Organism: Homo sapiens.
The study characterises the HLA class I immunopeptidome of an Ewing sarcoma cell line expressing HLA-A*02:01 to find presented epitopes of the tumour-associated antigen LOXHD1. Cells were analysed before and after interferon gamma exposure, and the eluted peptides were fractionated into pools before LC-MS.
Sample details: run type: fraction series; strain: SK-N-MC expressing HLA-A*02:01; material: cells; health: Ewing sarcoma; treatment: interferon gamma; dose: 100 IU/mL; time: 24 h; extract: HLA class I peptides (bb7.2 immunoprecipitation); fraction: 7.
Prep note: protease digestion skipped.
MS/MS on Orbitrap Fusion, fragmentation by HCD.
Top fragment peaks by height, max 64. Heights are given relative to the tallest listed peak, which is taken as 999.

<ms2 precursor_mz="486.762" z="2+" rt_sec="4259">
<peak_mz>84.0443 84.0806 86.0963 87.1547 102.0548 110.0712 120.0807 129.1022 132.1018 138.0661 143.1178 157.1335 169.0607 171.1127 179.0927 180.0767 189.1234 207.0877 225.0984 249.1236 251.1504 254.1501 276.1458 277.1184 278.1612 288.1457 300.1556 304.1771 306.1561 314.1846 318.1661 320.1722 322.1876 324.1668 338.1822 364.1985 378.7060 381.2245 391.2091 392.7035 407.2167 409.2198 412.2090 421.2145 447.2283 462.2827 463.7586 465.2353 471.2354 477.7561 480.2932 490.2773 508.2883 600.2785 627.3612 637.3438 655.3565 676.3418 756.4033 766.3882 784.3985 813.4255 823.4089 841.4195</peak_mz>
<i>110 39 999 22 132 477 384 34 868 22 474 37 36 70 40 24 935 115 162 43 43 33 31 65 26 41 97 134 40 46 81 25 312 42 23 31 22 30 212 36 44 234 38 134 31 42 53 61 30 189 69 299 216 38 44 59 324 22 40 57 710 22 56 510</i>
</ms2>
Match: ALHSVFEGL
Chance of being right: 99%
Elemental formula: C45H69N11O13
Explained intensity: 88%
Backbone bonds with an ion: 6 of 8
Species: Homo sapiens
Order not shown by the fragments: A1-H3
Annotation:
  132.1018 y1
  189.1234 y2
  318.1661 y3
  465.2353 y4
  322.1876 b3
  409.2198 b4
  508.2883 b5
  655.3565 b6
  784.3985 b7
  392.7035 b7^2
  841.4195 b8
  421.2145 b8^2
  171.1127 y2-18
  300.1556 y3-18
  447.2283 y4-18
  304.1771 b3-18
  391.2091 b4-18
  490.2773 b5-18
  637.3438 b6-18
  766.3882 b7-18
  823.4089 b8-18
  412.2090 b8-18^2
  157.1335 a2
  381.2245 a4
  480.2932 a5
  627.3612 a6
  756.4033 a7
  813.4255 a8
  477.7561 precursor-18^2
  207.0877 internal HS-18
  225.0984 internal HS
  249.1236 internal FE-28
  251.1504 internal LH
  277.1184 internal FE
  306.1561 internal HSV-18
  320.1722 internal LHS-18
  324.1668 internal HSV
  338.1822 internal LHS
  471.2354 internal HSVF
  84.0443 imm. E-18
  86.0963 imm. L/I
  102.0548 imm. E
  110.0712 imm. H
  120.0807 imm. F